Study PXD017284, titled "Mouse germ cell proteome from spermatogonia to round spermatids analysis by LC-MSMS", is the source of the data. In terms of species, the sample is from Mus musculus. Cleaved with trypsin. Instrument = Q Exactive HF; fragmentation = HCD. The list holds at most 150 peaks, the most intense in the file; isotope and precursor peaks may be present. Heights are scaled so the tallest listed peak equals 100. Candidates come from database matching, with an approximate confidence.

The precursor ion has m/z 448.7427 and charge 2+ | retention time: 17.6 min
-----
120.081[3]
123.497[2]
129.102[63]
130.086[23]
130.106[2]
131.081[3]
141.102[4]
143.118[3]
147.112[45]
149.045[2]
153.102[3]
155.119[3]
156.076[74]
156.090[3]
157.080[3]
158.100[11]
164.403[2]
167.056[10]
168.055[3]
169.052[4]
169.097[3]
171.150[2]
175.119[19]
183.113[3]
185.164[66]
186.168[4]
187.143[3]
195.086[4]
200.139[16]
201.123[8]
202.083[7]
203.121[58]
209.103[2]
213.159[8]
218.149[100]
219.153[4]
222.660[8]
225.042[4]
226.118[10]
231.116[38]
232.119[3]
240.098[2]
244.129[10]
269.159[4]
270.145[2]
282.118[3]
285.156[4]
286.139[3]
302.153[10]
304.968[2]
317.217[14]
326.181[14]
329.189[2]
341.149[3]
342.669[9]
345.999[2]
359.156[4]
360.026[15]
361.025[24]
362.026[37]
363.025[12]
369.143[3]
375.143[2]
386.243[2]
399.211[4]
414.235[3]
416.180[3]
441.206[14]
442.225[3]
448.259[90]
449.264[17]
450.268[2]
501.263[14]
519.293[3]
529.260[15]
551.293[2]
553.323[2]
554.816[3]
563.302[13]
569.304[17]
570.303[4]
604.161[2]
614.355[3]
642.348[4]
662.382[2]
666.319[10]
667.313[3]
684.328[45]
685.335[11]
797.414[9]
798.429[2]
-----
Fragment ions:
y1: 156.076
y1 13C: 157.080
a2: 185.164
a2 13C: 186.168
b2: 213.159
y2: 269.159
y5++: 285.156
DGI internal: 286.139
y3: 326.181
y6++: 342.669
DKD internal: 359.156
y7++: 399.211
KDGI internal: 414.235
y4: 441.206
y5-H2O: 551.293
y5: 569.304
y5 13C: 570.303
y6-H2O: 666.319
y6-NH3: 667.313
y6: 684.328
y6 13C: 685.335
y7: 797.414
Call: VIDKDGIH
Assignment confidence: secure, 99%
Modified residues: none
Bond coverage: 7 of 7
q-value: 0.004
Protein match: Proteasome subunit beta type-2 (Psmb2, Q9R1P3)
Residues the ladder does not order: none